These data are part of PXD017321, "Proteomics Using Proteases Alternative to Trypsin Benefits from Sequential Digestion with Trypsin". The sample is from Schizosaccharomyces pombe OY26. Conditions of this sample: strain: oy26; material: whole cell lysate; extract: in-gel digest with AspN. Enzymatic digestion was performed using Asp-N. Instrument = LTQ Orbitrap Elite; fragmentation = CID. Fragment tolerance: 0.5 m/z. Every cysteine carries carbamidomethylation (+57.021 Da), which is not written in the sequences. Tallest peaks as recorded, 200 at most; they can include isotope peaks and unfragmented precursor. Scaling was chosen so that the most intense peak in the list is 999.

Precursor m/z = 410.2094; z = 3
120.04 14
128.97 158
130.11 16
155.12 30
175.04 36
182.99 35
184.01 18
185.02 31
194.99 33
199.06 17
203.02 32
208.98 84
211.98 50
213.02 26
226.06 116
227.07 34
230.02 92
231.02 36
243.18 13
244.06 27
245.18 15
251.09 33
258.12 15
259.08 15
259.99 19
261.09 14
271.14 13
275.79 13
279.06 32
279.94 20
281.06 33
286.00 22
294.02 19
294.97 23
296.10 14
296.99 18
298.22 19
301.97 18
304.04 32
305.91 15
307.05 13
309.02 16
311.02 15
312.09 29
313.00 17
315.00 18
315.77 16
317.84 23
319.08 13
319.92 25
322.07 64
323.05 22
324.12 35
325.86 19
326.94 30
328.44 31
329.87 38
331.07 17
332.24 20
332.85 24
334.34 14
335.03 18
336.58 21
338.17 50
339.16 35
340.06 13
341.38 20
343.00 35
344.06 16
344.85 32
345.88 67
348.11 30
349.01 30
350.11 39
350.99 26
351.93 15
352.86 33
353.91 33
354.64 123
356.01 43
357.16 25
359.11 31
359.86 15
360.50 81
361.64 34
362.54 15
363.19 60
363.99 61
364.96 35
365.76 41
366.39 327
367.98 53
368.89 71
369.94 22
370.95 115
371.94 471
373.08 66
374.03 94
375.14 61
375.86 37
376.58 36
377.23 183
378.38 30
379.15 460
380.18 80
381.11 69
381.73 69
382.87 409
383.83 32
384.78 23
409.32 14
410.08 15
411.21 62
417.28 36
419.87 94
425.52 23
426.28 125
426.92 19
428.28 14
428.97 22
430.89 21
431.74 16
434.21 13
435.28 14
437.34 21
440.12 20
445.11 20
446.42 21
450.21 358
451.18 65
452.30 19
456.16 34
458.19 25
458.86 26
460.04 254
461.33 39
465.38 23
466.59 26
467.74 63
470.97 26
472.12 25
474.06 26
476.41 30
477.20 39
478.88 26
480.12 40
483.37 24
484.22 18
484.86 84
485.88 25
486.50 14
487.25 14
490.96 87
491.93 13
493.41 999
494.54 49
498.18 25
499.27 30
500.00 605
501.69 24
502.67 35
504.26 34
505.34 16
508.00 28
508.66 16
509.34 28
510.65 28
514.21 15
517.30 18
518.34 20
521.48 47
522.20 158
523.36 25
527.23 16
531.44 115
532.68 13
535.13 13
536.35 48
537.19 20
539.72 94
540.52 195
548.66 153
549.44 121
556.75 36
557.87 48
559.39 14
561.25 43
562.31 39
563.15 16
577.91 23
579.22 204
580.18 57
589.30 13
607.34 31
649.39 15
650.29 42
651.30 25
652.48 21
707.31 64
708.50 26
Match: DKFMKEAGFR
Confidence: 99%
Modified residues: none | Theoretical neutral mass: 1227.6070 Da | Backbone bonds with an ion: 8 of 9 | Taxon: Schizosaccharomyces pombe | Precursor neutral mass: 1227.606 Da
Annotated peaks: 175.04 is y1, 226.06 is b2-H2O or y4 2+, 244.06 is b2, 354.64 is y6 2+, 371.94 is y9 3+, 379.15 is y3, 380.18 is y3 iso1, 419.87 is y7 2+, 450.21 is y4, 451.18 is y4 iso1, 493.41 is y8 2+, 522.20 is b4, 523.36 is b4 iso1, 579.22 is y5, 580.18 is y5 iso1, 650.29 is b5, 707.31 is y6, 708.50 is y6 iso1